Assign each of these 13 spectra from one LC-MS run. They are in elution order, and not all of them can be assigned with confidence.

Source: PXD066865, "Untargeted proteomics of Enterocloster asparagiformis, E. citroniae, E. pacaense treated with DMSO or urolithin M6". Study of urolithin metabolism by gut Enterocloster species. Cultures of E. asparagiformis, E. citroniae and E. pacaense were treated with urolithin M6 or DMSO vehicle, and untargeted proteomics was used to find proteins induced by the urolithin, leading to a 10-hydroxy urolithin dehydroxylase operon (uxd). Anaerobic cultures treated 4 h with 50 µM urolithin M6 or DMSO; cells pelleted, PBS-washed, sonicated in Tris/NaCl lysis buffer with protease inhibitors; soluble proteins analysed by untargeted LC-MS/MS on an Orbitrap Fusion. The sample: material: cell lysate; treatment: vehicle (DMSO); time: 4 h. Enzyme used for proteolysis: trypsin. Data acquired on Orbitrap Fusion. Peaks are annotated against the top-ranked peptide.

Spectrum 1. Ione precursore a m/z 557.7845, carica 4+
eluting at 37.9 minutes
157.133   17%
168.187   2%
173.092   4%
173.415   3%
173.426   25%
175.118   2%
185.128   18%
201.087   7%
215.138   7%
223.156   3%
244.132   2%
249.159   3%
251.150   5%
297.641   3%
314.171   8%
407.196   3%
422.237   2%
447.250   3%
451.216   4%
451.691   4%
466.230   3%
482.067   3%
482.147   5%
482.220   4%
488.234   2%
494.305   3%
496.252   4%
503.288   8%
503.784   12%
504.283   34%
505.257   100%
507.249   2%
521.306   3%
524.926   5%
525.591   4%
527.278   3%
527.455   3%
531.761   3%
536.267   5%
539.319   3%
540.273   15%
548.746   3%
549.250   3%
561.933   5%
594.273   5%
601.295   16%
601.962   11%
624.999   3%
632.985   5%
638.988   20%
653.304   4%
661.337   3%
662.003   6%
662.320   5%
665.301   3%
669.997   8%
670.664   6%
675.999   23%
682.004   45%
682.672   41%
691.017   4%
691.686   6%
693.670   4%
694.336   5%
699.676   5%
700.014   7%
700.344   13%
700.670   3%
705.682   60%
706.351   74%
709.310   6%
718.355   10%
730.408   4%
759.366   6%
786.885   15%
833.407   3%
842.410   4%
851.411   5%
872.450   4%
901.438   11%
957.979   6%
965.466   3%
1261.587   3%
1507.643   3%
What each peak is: -
First choice: no confident match

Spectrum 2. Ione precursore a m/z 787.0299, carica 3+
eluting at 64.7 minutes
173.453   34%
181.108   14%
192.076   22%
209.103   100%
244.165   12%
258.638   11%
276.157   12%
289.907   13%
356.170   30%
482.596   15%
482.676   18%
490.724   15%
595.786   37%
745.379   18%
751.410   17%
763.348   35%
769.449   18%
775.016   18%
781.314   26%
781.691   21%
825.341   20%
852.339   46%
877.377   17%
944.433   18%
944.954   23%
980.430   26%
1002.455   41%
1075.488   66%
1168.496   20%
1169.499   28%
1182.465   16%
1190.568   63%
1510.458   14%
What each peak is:
ion	m/z
a(2)	181.108
b(2)	209.103
y(2)	276.157
b(3)	356.170
y(8)++	490.724
y(10)++	595.786
y(7)	852.339
b(7)	877.377
y(15)++	944.433
y(8)	980.430
y(17)++	1075.488
b(9)	1168.496
b(9) 13C	1169.499
y(10)	1190.568
First choice: AHFDKDYYQPLKASC[+58.0055]EQEK via the M+1 peak
How sure: highly likely

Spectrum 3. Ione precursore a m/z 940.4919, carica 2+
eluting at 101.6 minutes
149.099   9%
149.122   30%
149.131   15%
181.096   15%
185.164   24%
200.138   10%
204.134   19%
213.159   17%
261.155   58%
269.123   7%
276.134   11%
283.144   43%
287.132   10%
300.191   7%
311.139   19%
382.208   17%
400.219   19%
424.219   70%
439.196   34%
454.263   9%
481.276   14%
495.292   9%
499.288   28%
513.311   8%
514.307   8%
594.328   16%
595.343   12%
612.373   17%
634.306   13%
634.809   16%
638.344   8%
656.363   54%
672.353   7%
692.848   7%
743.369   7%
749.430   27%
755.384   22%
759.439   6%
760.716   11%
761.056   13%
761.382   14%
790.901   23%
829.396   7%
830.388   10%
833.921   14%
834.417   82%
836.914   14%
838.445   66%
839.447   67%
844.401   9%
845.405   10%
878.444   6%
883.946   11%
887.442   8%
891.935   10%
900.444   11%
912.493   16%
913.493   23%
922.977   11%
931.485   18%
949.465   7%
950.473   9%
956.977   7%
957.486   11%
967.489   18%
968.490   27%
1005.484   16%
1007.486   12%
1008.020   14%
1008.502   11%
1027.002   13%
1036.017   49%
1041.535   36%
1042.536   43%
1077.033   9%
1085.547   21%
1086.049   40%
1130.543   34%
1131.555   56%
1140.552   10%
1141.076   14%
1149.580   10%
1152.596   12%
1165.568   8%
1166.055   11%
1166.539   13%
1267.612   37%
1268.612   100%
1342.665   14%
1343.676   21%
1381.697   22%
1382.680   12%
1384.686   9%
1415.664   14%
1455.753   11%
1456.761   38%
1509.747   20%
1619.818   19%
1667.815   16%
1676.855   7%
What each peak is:
ion	m/z
a(2)	185.164
y(2)	204.134
b(2)	213.159
y(3)	261.155
internal SAGA	287.132
b(3)	300.191
y(4)	424.219
b(6)-H2O	481.276
b(6)	499.288
y(6)	594.328
b(7)	612.373
y(11)++	634.306
y(11)++ 13C	634.809
b(8)	749.430
y(16)++	833.921
y(16)++ 13C	834.417
y(8)	838.445
y(8) 13C	839.447
b(9)	912.493
b(9) 13C	913.493
p-NH3++	931.485
y(9)-H2O	949.465
y(9)-NH3	950.473
y(9)	967.489
y(9) 13C	968.490
b(10)	1041.535
b(10) 13C	1042.536
y(10)	1130.543
y(10) 13C	1131.555
y(11)	1267.612
y(11) 13C	1268.612
b(13)	1342.665
b(13) 13C	1343.676
b(14)	1455.753
b(14) 13C	1456.761
First choice: LVSAGAIHYEPFGIYGGK via the M+1 peak
How sure: almost certain
Modified residues: none | Backbone bonds with an ion: 12 of 17 | Order not shown by the fragments: L1-V2, A4-A6, P11-F12, G17-K18

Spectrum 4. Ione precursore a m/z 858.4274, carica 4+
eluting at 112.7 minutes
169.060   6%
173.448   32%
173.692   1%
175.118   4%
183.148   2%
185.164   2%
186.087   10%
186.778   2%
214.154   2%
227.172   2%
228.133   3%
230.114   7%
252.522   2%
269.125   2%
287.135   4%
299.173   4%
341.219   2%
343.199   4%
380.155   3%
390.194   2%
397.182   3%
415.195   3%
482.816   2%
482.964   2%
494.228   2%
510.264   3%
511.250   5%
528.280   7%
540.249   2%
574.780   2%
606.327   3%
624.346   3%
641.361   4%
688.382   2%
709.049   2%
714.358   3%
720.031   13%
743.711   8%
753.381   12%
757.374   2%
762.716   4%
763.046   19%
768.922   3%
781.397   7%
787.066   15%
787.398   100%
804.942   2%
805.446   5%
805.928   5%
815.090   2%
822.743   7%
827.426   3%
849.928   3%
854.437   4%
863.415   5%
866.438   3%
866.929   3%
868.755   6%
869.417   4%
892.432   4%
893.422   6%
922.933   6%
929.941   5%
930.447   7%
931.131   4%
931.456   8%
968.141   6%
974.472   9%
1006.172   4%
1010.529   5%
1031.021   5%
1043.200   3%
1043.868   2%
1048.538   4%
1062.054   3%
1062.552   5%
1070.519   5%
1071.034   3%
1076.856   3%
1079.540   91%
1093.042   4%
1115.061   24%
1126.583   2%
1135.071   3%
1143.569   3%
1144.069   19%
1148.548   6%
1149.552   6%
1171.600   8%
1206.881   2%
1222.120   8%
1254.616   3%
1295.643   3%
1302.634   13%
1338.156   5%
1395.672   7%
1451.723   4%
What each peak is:
ion	m/z
b(2)-NH3	169.060
y(1)	175.118
b(2)	186.087
internal LN	228.133
internal QT	230.114
b(3)-H2O	269.125
b(3)	287.135
internal LNA	299.173
internal ILN	341.219
internal TQI	343.199
b(4)-H2O	397.182
b(4)	415.195
b(5)-H2O	510.264
b(5)-NH3	511.250
b(5)	528.280
y(10)++	574.780
b(6)-NH3	624.346
b(6)	641.361
y(19)+++	720.031
y(20)+++	743.711
y(21)+++	781.397
y(22)+++	815.090
y(7)	863.415
y(15)++	866.438
y(23)+++	868.755
y(24)+++	892.432
y(25)+++	930.447
y(26)+++	968.141
y(17)++	974.472
y(18)++	1031.021
y(28)+++	1048.538
y(19)-H2O++	1070.519
y(19)-NH3++	1071.034
y(19)++	1079.540
y(20)++	1115.061
y(10)	1148.548
y(10) 13C	1149.552
y(21)++	1171.600
y(22)++	1222.120
b(12)-H2O	1254.616
y(23)++	1302.634
y(24)++	1338.156
y(26)++	1451.723
First choice: GQTQILNAC[+58.0055]TLAPLSEAQRIDGLDENETSKR via the M+1 peak
How sure: more likely than not
Competing matches: GQTQILNAC[+58.0055]TLAPLSEAQRLDGLDENETSKR via the M+1 peak - less likely

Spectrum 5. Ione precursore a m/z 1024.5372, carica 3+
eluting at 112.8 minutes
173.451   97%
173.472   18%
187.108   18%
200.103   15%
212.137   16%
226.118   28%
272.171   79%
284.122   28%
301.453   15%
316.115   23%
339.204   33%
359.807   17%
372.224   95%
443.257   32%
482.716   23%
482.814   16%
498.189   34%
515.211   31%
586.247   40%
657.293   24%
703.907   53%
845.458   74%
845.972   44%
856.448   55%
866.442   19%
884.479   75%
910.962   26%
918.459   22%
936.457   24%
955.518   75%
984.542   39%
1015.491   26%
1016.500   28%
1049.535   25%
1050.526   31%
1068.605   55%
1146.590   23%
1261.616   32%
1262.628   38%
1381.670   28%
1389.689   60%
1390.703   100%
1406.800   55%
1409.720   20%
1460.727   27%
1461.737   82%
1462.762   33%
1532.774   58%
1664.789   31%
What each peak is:
ion	m/z
internal VS	187.108
internal PQ	226.118
internal PGE	284.122
b(3)-H2O	339.204
y(4)	372.224
y(5)	443.257
y(14)++	703.907
y(17)++	845.458
y(9)	856.448
b(8)-H2O	918.459
b(8)	936.457
y(10)	955.518
b(9)	1049.535
y(11)	1068.605
b(13)	1381.670
b(27)-H2O++	1389.689
y(14)	1406.800
b(14)-H2O	1460.727
b(14)-NH3	1461.737
b(29)++	1462.762
b(16)	1664.789
First choice: KVEYVSETLGSTSPGEPQLIVDNALAPGAK via the M+1 peak
How sure: highly likely
Modified residues: none | Backbone bonds with an ion: 10 of 29 | Order not shown by the fragments: K1-T8, G10-S13, P14-E16, P17-L19, D22-L25, P27-A29

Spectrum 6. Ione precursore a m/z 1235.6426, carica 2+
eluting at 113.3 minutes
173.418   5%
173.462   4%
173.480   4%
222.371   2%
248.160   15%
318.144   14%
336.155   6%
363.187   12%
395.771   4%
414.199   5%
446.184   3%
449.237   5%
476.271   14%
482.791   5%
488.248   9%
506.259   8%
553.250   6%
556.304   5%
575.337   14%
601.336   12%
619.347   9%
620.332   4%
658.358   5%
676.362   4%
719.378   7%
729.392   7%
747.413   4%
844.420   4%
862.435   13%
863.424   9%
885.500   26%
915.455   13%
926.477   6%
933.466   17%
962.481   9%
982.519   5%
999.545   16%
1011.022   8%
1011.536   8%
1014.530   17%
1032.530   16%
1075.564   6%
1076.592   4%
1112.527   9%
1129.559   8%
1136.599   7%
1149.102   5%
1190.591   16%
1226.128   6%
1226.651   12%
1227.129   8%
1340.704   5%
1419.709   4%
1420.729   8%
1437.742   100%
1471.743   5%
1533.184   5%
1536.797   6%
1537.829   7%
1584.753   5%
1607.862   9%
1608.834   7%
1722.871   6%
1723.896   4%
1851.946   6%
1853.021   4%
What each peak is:
ion	m/z
y(2)	248.160
b(3)-H2O	318.144
b(3)	336.155
y(3)	363.187
b(4)	449.237
y(4)	476.271
b(5)-H2O	488.248
b(5)	506.259
internal PGFHN	553.250
y(5)	575.337
b(6)-H2O	601.336
b(6)	619.347
b(7)-H2O	658.358
b(7)	676.362
y(13)++	719.378
b(8)-H2O	729.392
b(8)	747.413
b(9)-H2O	844.420
b(9)	862.435
y(8)	885.500
b(10)-H2O	915.455
b(10)	933.466
y(19)++	982.519
y(9)	999.545
y(20)++	1011.022
b(11)-H2O	1014.530
b(11)	1032.530
y(10)	1136.599
y(22)++	1149.102
p-H2O++	1226.128
p-NH3++	1226.651
y(12)	1340.704
y(13)-NH3	1420.729
y(13)	1437.742
y(14)	1536.797
b(16)	1584.753
y(15)	1607.862
y(16)	1722.871
First choice: ATYLGLGADAVPGFHNPNVVIDTK via the M+1 peak
How sure: almost certain
Modified residues: none | Backbone bonds with an ion: 18 of 23 | Order not shown by the fragments: A1-T2, G13-F14, P17-V19, T23-K24

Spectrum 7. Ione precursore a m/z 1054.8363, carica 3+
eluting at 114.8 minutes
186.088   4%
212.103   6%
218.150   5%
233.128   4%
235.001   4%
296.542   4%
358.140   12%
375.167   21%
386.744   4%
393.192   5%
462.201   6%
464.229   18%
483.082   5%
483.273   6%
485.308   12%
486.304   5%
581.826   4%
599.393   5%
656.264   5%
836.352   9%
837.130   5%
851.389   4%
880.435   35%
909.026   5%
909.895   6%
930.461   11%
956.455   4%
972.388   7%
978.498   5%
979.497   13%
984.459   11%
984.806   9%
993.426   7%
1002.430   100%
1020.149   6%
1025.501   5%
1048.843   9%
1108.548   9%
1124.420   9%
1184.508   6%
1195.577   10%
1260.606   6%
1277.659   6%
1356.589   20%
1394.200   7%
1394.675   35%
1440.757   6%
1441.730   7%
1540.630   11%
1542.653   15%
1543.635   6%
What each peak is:
ion	m/z
b(2)	212.103
y(2)	218.150
b(3)-NH3	358.140
b(3)	375.167
y(5)	485.308
y(11)++	581.826
p-NH3+++	1048.843
y(12)	1277.659
First choice: NPYPYSESDQEIAQVYDGDTYKLPGIAK via the M+1 peak
How sure: highly likely
Modified residues: none | Backbone bonds with an ion: 6 of 27 | Order not shown by the fragments: N1-P2, P4-Y16, G18-L23, P24-I26, A27-K28

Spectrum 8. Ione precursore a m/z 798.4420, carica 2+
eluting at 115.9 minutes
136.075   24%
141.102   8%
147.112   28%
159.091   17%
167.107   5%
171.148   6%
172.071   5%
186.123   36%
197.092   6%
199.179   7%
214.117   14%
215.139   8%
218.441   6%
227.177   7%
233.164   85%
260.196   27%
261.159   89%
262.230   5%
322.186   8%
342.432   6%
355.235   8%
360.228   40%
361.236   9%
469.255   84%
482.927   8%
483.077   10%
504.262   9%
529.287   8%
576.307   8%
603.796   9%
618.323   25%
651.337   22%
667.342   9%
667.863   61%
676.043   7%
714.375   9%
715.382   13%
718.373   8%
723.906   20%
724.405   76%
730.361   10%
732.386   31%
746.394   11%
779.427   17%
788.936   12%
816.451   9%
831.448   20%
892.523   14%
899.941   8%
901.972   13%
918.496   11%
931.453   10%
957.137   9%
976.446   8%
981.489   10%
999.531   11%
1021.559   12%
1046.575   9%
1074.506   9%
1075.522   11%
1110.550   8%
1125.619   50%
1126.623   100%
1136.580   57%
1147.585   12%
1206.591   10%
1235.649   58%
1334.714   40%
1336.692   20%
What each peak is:
ion	m/z
y(1)	147.112
a(2)	233.164
y(2)	260.196
b(2)	261.159
b(3)	360.228
y(4)	504.262
y(10)++	618.323
y(5)	651.337
y(11)++	667.863
y(12)++	724.405
y(6)	779.427
p-H2O++	788.936
b(7)	816.451
y(8)	1021.559
y(9)	1136.580
y(10)	1235.649
y(11)	1334.714
First choice: FIVVDELKFDEIK via the M+1 peak
How sure: almost certain
Modified residues: none | Backbone bonds with an ion: 10 of 12 | Order not shown by the fragments: E6-L7, D10-E11

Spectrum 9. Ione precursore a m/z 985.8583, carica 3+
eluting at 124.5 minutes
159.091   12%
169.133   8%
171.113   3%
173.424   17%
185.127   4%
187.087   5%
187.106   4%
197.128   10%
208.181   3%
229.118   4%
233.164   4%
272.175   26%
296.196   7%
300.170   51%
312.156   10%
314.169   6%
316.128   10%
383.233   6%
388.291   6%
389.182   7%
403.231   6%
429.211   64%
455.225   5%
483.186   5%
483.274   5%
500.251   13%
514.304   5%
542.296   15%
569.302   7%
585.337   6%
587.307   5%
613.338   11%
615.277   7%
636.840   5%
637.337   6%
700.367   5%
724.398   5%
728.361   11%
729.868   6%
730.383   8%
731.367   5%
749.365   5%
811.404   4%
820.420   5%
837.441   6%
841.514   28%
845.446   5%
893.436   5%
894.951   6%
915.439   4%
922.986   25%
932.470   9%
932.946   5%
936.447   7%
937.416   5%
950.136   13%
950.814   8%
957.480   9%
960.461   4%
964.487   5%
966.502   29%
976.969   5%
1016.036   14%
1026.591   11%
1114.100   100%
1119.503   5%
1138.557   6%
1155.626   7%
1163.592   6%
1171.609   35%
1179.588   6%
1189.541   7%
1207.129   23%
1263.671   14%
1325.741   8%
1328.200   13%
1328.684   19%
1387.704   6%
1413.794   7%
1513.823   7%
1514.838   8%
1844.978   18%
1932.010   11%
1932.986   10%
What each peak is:
ion	m/z
imm. W	159.091
internal PV-CO	169.133
internal GL	171.113
internal LA	185.127
internal VS	187.106
internal PV	197.128
a(2)	272.175
internal PVV	296.196
b(2)	300.170
internal DPV	312.156
internal ELA	314.169
internal WE	316.128
y(3)	388.291
b(3)	429.211
internal WELA	500.251
a(4)	514.304
b(4)	542.296
a(5)	585.337
b(5)	613.338
a(6)	700.367
b(6)	728.361
y(7)	841.514
y(17)++	922.986
y(18)++	966.502
y(19)++	1016.036
y(9)	1026.591
y(21)++	1114.100
y(10)	1155.626
y(22)++	1171.609
y(23)++	1207.129
y(24)++	1263.671
y(12)	1325.741
y(25)++	1328.200
y(14)	1513.823
y(14) 13C	1514.838
y(17)	1844.978
y(18)	1932.010
First choice: IWELADPVVSPAYTSGLEGQPNEIKLK via the M+1 peak
How sure: almost certain
Modified residues: none | Backbone bonds with an ion: 14 of 26 | Order not shown by the fragments: I1-W2, P7-V8, P11-Y13, T14-S15, G16-L17, G19-Q20, P21-I24, K25-K27

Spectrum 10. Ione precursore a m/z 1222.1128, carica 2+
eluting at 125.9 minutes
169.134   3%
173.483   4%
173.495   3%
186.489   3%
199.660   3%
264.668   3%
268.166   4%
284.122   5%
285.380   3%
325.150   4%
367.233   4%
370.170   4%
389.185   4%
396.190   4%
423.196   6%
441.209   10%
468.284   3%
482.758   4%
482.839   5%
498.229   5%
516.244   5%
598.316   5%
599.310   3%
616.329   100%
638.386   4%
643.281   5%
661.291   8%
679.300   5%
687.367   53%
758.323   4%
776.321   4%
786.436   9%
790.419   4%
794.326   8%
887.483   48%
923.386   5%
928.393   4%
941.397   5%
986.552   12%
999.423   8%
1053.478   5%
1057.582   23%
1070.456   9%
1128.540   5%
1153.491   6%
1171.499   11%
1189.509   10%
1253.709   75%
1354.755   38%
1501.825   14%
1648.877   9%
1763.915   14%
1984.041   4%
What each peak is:
ion	m/z
internal PVA	268.166
internal PGE	284.122
internal PVAV	367.233
b(5)-H2O	370.170
internal FFT	396.190
b(6)-H2O	441.209
internal PVAVT	468.284
b(7)-H2O	498.229
b(7)	516.244
y(6)-H2O	598.316
y(6)	616.329
b(8)-H2O	661.291
b(8)	679.300
y(7)	687.367
b(9)-H2O	776.321
y(8)	786.436
b(9)	794.326
y(9)	887.483
b(10)-H2O	923.386
b(10)	941.397
y(10)	986.552
y(11)	1057.582
b(11)-H2O	1070.456
b(12)-H2O	1171.499
b(12)	1189.509
y(13)	1253.709
y(14)	1354.755
y(15)	1501.825
y(16)	1648.877
y(17)	1763.915
First choice: ATAGSAGYDFFTPVAVTVAPGESVK via the M+1 peak
How sure: almost certain
Modified residues: none | Backbone bonds with an ion: 12 of 24 | Order not shown by the fragments: A1-G7, P13-V14, P20-K25

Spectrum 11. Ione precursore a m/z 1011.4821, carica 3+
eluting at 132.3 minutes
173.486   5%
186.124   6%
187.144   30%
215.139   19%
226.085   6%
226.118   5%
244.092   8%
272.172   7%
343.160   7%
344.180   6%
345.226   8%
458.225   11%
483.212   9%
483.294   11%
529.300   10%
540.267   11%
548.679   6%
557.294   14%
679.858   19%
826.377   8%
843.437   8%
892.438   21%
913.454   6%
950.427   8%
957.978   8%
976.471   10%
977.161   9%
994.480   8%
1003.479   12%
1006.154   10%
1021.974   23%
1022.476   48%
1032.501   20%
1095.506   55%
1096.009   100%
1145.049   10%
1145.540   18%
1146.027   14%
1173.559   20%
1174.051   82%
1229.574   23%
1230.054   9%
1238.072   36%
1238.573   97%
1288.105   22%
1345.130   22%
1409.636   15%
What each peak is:
ion	m/z
a(2)	187.144
b(2)	215.139
internal ENV	343.160
b(3)	344.180
y(3)	345.226
b(4)	458.225
a(5)	529.300
b(5)-NH3	540.267
b(5)	557.294
y(12)++	679.858
y(15)++	892.438
y(18)++	1021.974
y(18)++ 13C	1022.476
y(9)	1032.501
y(19)++	1095.506
y(19)++ 13C	1096.009
y(20)++	1145.049
y(21)++	1173.559
y(21)++ 13C	1174.051
y(22)-NH3++	1229.574
y(22)++	1238.072
y(22)++ 13C	1238.573
First choice: TLENVEGVFGSDYFDIVNGERESEGIR via the M+1 peak
How sure: more likely than not
Competing matches: TLENVEGVFGSDYFDIVN[+0.9840]GERESEGIR - less likely

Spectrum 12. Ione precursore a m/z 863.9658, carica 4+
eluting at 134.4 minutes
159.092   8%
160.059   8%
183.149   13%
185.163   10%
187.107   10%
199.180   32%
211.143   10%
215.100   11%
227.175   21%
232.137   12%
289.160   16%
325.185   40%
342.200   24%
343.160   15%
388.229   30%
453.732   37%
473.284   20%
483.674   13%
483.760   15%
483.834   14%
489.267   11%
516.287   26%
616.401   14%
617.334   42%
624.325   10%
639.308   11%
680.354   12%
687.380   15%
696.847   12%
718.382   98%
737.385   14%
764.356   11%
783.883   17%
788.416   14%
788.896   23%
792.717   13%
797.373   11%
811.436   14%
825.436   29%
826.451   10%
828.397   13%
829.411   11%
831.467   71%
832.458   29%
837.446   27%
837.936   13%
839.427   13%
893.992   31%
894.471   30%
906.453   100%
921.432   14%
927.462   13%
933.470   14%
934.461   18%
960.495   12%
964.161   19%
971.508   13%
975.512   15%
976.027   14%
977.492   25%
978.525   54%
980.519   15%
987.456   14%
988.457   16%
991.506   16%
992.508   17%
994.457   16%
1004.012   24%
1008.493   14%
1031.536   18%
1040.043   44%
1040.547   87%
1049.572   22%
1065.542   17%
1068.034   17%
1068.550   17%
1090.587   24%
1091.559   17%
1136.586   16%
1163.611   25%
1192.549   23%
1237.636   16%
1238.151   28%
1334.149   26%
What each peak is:
ion	m/z
a(2)	185.163
b(4)-NH3++	211.143
y(2)	232.137
y(3)	289.160
internal PLN	325.185
internal QDV	343.160
y(4)	388.229
y(5)	516.287
y(6)	617.334
y(13)++	687.380
y(7)	718.382
y(21)+++	788.416
b(23)+++	825.436
y(8)	831.467
b(16)++	837.446
b(17)++	893.992
y(25)+++	894.471
b(18)++	975.512
y(9)	978.525
b(19)-NH3++	1031.536
b(19)++	1040.043
b(19)++ 13C	1040.547
y(10)	1049.572
b(21)-NH3++	1136.586
y(11)	1163.611
b(23)++	1237.636
First choice: VIKPYIGGGFGNKQDVLYEPLNAFLTTQVGGR via the M+1 peak
How sure: almost certain
Modified residues: none | Backbone bonds with an ion: 16 of 31 | Order not shown by the fragments: V1-G7, G8-G11, N12-V16, P20-L21, G31-R32

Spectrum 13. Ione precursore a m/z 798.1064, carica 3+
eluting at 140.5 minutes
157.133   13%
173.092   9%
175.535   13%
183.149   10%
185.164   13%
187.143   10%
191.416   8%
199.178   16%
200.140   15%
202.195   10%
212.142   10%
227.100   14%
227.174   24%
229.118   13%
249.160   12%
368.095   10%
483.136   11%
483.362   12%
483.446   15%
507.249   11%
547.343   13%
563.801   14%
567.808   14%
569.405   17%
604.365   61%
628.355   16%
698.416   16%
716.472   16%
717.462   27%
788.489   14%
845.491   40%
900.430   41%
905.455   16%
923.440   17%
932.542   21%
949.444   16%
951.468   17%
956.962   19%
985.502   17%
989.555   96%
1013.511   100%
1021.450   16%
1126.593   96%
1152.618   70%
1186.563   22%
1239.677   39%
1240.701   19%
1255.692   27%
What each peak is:
ion	m/z
y(3)++	187.143
internal LL-CO	199.178
internal LL	227.174
internal DL	229.118
y(5)	547.343
b(10)++	563.801
y(12)-H2O++	567.808
y(6)	604.365
y(8)	788.489
b(8)	900.430
y(10)	932.542
y(11)	989.555
b(9)	1013.511
b(10)	1126.593
y(12)	1152.618
b(11)	1239.677
First choice: ADLEKDDLLLIYGSGALGSSILK via the M+1 peak
How sure: almost certain
Modified residues: none | Backbone bonds with an ion: 10 of 22 | Order not shown by the fragments: A1-L8, S14-G15, A16-L17, I21-K23